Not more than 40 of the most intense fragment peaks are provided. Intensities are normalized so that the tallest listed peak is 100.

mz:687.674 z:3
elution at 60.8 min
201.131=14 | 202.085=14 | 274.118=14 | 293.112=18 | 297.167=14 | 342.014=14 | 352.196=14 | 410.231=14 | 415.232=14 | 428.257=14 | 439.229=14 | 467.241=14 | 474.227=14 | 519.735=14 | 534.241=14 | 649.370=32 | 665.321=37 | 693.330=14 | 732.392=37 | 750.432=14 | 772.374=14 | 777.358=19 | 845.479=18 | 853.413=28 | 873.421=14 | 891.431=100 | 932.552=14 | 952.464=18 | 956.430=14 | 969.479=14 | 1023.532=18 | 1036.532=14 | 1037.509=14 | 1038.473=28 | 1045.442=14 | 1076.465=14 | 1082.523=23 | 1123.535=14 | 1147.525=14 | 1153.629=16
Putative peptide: ITHSPLTIC[Carbamidomethyl]FPEYSGPNK
How sure: probable
Modified residues: carbamidomethylation on C9
Elemental formula: C93H141N23O28S
Monoisotopic mass: 2060.0037 Da
Explained intensity: 45%
Precursor neutral mass: 2060.000 Da
Ion assignments: 891.431 -> y8; 665.321 -> y6; 732.392 -> b7-H2O; 649.370 -> b6; 1038.473 -> y9; 1023.532 -> b9; 293.112 -> EY internal; 845.479 -> b8-H2O; 439.229 -> b4; 352.196 -> b3; 415.232 -> y4; 873.421 -> y8-H2O

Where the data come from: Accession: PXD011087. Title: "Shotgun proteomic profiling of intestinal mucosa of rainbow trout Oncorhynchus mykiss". Biological source: Oncorhynchus mykiss. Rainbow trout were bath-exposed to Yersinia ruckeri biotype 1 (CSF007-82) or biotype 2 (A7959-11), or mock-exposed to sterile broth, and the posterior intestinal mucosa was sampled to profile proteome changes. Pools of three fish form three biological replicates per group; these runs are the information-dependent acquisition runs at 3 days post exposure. Digested with trypsin. Source instrument: TripleTOF 5600.